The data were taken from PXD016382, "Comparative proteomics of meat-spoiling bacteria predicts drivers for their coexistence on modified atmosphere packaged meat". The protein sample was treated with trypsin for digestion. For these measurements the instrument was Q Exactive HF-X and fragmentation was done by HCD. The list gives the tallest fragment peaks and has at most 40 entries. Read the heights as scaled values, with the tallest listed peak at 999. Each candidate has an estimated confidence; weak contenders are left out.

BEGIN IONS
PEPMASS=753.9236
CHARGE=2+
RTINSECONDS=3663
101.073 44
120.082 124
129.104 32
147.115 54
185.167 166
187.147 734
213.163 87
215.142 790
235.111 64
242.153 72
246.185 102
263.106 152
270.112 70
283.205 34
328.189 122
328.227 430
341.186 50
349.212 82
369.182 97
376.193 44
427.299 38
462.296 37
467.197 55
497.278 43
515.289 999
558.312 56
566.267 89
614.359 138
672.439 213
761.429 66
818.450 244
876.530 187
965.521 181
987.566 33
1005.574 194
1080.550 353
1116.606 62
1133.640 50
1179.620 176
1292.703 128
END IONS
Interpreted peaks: [(120.082, "Imm-F"), (129.104, "y1-H2O"), (147.115, "y1"), (185.167, "int(LV-CO)"), (187.147, "a2"), (213.163, "int(LV)"), (215.142, "b2"), (246.185, "y2"), (270.112, "int(PGD)"), (328.189, "int(LVD)"), (328.227, "b3"), (369.182, "int(VPGD)"), (427.299, "b4"), (467.197, "int(DFGF)"), (497.278, "y5-H2O"), (515.289, "y5"), (614.359, "y6"), (761.429, "y7"), (818.450, "y8"), (965.521, "y9"), (1080.550, "y10"), (1179.620, "y11"), (1292.703, "y12")]
Peptide: TILVDFGFVPGDVK, 99%
Mods: none
Molecular formula: C72H111N15O20
Calculated mass: 1505.8130 Da
Mass error: +13.0 ppm
Share of listed intensity explained: 78%
Bonds covered: 10 of 13
Taxon: Leuconostoc gasicomitatum
Measured neutral mass: 1505.833 Da
Stretches of unproven order: T1-I2, P10-D12
Another precursor seems to contribute: FDLQEGFPLLTTK/2 at m/z 754.91, with b2 263.106, y3 349.212, b3 376.193, y4 462.296, y6 672.439, y8 876.530, y9 1005.574, y10 1133.640